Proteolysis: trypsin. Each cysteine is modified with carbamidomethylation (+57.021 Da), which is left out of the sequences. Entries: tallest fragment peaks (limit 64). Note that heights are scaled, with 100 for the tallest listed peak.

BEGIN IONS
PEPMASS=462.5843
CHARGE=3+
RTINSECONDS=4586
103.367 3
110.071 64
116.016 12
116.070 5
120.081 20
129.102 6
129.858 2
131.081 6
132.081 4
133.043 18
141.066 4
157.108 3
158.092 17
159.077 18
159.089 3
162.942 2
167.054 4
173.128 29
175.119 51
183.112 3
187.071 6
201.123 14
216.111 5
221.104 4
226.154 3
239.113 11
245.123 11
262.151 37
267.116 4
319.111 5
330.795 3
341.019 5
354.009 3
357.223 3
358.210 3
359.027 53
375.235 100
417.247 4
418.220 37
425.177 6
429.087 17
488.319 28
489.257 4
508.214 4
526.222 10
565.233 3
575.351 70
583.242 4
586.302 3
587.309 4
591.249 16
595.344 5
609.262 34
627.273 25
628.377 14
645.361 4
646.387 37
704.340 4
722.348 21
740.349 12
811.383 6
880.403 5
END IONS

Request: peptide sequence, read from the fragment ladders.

From precursor m/z 462.5843 and charge 3+, the neutral mass comes to 1384.731 Da.

y series read C-terminus first; origin at water plus a proton (19.018):
y1 175.119: +156.101 = R
y2 262.151: +87.032 = S
y3 375.235: +113.084 = L/I
y4 488.319: +113.084 = L/I
y5 575.351: +87.032 = S
y6 646.387: +71.036 = A
From the final y ion to the full peptide (MH+): 739.35 = a gap that this step does not resolve

Stepping through the b ions from the N-terminus, beginning from a proton (1.007):
b? 187.071: +186.064 = maybe W, or A + D, or E + G; order not shown
b? 425.177: +238.106 = maybe H + T; order not shown
b? 526.222: +101.045 = T
b? 627.273: +101.051 = T

Between the cleavages of b 627.273 and y 646.387, by the precursor mass: 113.09 = L/I

Combined: [186.064][238.106]TTLASLLSR. These steps give only the mass of each gap. L is written for L/I.

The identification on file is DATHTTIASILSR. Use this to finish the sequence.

- DA: calculated 186.064, observed 186.064
- TH: calculated 238.107, observed 238.106
Calculated mass 1384.731 Da; observed 1384.731 Da.

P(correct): 0.99
Fragment assignments: 375.235 -> y3, 575.351 -> y5, 110.071 -> H immonium, 175.119 -> y1, 262.151 -> y2, 646.387 -> y6, 609.262 -> b6-H2O, 173.128 -> int SI-CO, 488.319 -> y4, 627.273 -> b6, 722.348 -> b7-H2O, 159.077 -> a2, 158.092 -> y1-NH3, 628.377 -> y6-H2O, 201.123 -> int SI, 239.113 -> int TH, 245.123 -> y2-NH3, 526.222 -> b5, 425.177 -> b4, 187.071 -> b2, 508.214 -> b5-H2O, 221.104 -> int TH-H2O, 358.210 -> y3-NH3, 183.112 -> int SI-H2O, 157.108 -> y1-H2O, 357.223 -> y3-H2O